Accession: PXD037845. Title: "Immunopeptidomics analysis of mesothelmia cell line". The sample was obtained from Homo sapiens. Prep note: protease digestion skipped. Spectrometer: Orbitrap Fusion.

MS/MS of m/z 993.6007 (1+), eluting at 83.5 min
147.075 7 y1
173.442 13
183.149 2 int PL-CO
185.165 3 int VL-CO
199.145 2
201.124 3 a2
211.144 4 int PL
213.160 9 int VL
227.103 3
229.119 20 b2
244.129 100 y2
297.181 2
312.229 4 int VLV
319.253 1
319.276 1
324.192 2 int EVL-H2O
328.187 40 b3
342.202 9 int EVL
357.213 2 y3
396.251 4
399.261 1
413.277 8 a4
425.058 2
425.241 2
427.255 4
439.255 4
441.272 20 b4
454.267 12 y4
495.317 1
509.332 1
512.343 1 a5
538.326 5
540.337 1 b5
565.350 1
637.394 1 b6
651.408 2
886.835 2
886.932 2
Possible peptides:
1) VEVLVPLPQ - 75%
2) VEVIVPLPQ - 20%